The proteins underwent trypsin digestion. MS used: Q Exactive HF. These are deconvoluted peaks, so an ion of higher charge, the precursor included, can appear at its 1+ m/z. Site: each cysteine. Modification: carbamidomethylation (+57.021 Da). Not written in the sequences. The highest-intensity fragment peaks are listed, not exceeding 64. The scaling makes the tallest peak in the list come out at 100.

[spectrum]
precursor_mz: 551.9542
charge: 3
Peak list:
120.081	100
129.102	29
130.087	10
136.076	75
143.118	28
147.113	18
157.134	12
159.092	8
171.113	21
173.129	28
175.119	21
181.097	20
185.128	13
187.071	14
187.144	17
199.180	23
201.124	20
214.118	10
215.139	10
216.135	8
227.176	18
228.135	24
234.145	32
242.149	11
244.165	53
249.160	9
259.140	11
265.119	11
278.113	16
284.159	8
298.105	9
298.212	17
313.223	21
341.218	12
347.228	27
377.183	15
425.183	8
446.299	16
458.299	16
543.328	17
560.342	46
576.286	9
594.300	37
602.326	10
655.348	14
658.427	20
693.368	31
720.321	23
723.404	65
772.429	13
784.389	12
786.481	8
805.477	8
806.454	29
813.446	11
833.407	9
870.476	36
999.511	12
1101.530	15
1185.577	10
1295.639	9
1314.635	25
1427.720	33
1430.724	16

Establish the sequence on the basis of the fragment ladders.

From precursor m/z 551.9542 and charge 3+, the neutral mass comes to 1652.841 Da.

From the C-terminus, the y series, with water plus one proton (19.018) as its origin:
y1 147.113: +128.095 = K
y2 234.145: +87.032 = S
y3 347.228: +113.083 = L/I
y4 446.299: +99.071 = V
y5 560.342: +114.043 = N
y6 723.404: +163.062 = Y
y7 870.476: +147.072 = F
y8 999.511: +129.035 = E
y? 1185.577: +186.066 = a gap (could be W, or A + D, or E + G, in either order)
Difference between MH+ and the last y ion: 468.27 = a gap of unknown composition

b fragments, read from the N-terminus, starting with one proton (1.007):
b2 171.113: +170.106 = a gap (could be A + V, or G + L/I, in either order)
b3 228.135: +57.022 = G
b4 341.218: +113.083 = L/I
b? 655.348: +314.130 = a gap (could be Q + W, in either order)
b? 784.389: +129.041 = E

From b 341.218, y 1185.577 and the neutral mass: 128.06 = Q

Partial sequence: [170.106]GLQ[186.066]EFYNVLSK. L stands for leucine or isoleucine, which have the same mass.

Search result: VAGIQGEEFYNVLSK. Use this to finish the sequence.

- VA: calculated 170.106, observed 170.106
- GE: calculated 186.064, observed 186.066
Its calculated mass is 1652.841 Da, and the precursor gives 1652.841.

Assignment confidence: 99%
Fragment annotation:
147.113	y1 +K
234.145	y2 +S
347.228	y3 +L
446.299	y4 +V
560.342	y5 +N
723.404	y6 +Y
870.476	y7 +F
999.511	y8 +E
1185.577	y10 +GE
171.113	b2 +VA
228.135	b3 +G
341.218	b4 +I
655.348	b7 +QGE
784.389	b8 +E
129.102	y1-18
130.087	y1-17
216.135	y2-18
215.139	y4-17(2+)
1295.639	y11-18
143.118	a2
313.223	a4
173.129	int(LS-28)
187.071	int(GE)
201.124	int(LS)
214.118	int(NV)
242.149	int(IQ)
278.113	int(YN)
377.183	int(YNV)
425.183	int(FYN)
120.081	immonium F
136.076	immonium Y